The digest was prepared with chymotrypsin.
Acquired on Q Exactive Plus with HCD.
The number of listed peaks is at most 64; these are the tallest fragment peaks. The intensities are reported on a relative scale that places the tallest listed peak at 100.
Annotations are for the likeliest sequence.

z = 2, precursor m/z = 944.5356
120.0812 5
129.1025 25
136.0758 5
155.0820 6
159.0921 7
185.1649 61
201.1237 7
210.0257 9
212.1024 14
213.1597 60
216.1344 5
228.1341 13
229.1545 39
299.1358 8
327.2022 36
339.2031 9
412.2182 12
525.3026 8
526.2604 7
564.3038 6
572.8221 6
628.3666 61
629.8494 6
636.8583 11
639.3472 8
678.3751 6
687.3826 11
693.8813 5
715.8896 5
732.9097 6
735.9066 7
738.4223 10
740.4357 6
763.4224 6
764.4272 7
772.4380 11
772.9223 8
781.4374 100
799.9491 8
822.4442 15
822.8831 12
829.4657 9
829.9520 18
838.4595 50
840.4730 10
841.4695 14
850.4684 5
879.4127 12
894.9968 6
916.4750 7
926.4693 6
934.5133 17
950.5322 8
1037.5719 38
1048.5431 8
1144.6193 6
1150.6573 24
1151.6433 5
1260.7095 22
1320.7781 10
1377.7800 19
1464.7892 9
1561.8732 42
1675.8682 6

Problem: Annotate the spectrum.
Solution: 628.3666: y7, 822.4442: y9 +GH, 950.5322: y10 +K, 1037.5719: y11 +S, 1150.6573: y12 +I, 1320.7781: y14 +GL, 1377.7800: y15 +G, 1464.7892: y16 +S, 732.9097: y16^2, 1561.8732: y17 +P, 781.4374: y17^2, 838.4595: y18^2 +N, 894.9968: y19^2 +I, 213.1597: b2 +VI, 327.2022: b3 +N, 738.4223: b8, 1260.7095: b13, 764.4272: b16^2 +PLG, 799.9491: b17^2 +A, 850.4684: b18^2 +T, 772.4380: y17-H2O^2, 772.9223: y17-NH3^2, 829.4657: y18-H2O^2, 829.9520: y18-NH3^2, 525.3026: b11-NH3^2, 841.4695: b18-H2O^2, 185.1649: a2, 201.1237: int IS, 212.1024: int NP, 216.1344: int SK, 228.1341: int IN, 299.1358: int NPS, 339.2031: int PLGA, 412.2182: int INPS

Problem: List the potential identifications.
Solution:
1. VINPSGGLISKGHPLGATGL - 0.99

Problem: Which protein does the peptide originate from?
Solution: Sterol carrier protein 2 (SCP2, P22307), residues 343 to 362.

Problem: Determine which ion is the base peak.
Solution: The ion y17^2 accounts for m/z 781.4374: the last 17 residues (PSGGLISKGHPLGATGL), charge 2+.